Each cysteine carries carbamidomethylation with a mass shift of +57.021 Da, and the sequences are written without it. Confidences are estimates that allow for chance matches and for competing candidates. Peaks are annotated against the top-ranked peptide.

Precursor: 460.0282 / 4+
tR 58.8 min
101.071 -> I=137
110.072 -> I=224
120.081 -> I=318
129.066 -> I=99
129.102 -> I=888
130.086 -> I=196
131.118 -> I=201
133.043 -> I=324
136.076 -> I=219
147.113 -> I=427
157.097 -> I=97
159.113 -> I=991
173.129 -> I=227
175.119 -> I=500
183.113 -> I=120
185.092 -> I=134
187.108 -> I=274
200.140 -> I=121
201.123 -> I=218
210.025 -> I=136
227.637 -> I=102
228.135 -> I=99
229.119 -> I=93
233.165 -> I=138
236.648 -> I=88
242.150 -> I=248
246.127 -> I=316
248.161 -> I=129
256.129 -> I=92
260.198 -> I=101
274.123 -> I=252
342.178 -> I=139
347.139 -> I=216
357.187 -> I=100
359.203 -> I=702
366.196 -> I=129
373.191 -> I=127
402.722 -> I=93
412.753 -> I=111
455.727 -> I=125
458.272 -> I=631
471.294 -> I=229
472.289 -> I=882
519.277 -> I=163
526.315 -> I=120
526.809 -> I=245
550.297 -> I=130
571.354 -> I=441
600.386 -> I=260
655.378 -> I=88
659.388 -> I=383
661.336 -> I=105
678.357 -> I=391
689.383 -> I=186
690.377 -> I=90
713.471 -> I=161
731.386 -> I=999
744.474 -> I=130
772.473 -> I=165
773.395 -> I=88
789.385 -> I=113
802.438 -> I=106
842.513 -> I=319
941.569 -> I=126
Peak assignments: 175.119 -> y1 +R, 472.289 -> y4 +PSI, 236.648 -> y4++, 600.386 -> y5 +K, 713.471 -> y6 +I, 842.513 -> y7 +E, 129.102 -> b2++ +KK, 471.294 -> b4 +VD, 655.378 -> b6 +PS, 228.135 -> y4-NH3++, 412.753 -> y7-H2O++, 526.315 -> y9-H2O++, 526.809 -> y9-NH3++, 227.637 -> b4-NH3++, 101.071 -> Imm-Q
ID: KKVDPSLQVEIKPSIR (almost certain)
Theoretical neutral mass: 1836.0833 Da; Precursor error: +0.2 ppm; Bond coverage: 8 of 15; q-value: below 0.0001; Source protein: DZF domain-containing protein (DPMN_110979, A0A9D4QNK2)

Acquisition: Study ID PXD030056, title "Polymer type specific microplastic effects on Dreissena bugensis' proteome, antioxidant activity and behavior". Sample origin: Dreissena rostriformis bugensis. Sample details: material: digestive gland. The digesting enzyme was trypsin. The mass spectrometer used for acquisition was Q Exactive HF-X.